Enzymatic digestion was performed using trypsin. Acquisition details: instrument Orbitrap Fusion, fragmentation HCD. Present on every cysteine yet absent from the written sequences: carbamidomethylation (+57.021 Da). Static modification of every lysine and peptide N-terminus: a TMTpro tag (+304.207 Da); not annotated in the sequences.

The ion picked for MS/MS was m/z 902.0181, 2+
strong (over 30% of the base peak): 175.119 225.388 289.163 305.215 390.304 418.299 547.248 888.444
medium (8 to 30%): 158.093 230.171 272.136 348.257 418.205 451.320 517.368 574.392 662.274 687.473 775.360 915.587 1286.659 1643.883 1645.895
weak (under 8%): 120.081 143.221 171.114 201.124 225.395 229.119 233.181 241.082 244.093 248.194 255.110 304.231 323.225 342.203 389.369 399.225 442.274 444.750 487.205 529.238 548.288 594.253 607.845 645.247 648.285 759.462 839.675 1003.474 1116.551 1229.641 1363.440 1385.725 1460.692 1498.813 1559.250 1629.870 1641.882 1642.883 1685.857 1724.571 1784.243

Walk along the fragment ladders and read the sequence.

The precursor ion at m/z 902.0181 carries charge 2+, so its neutral mass is 1802.022 Da.

Starting from water plus a proton (19.018), the y series reads from the C-terminus:
y1 175.119: +156.101 = R
y2 289.163: +114.044 = N
y3 418.205: +129.042 = E
y4 547.248: +129.043 = E
y5 662.274: +115.026 = D
y6 775.360: +113.086 = L/I
y7 888.444: +113.084 = L/I
y8 1003.474: +115.030 = D
y9 1116.551: +113.077 = L/I
y10 1229.641: +113.090 = L/I
y11 1286.659: +57.018 = G
y12 1385.725: +99.066 = V
MH+ minus the last y ion: 417.30 = L/I with the terminal +304.21

b series, read from the N-terminus, starting from a proton (1.007):
b1 418.299: +417.292 = L/I with the terminal +304.21
b2 517.368: +99.069 = V
b3 574.392: +57.024 = G
b4 687.473: +113.081 = L/I
b6 915.587: +228.114 = maybe D + L/I, or E + V; order not shown

The spectrum matches LVGILDILDEENR, whose calculated mass is 1802.011 Da. Caveat: nothing in these steps tells L from I.

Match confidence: 0.99
Labelled peaks: y(1)-NH3 at 158.093; internal GI at 171.114; y(1) at 175.119; internal LD-CO at 201.124; internal LD at 229.119; internal EN at 244.093; y(2)-NH3 at 272.136; y(2) at 289.163; whole tag at 305.215; internal ILD at 342.203; a(1) at 390.304; internal GILD at 399.225; y(3) at 418.205; b(1) at 418.299; internal LDEE at 487.205; b(2) at 517.368; y(4)-H2O at 529.238; y(4) at 547.248; b(3) at 574.392; y(5)-NH3 at 645.247; y(5) at 662.274; b(4) at 687.473; y(6) at 775.360; y(7) at 888.444; b(6) at 915.587; y(8) at 1003.474; y(9) at 1116.551; y(10) at 1229.641; y(11) at 1286.659; y(12) at 1385.725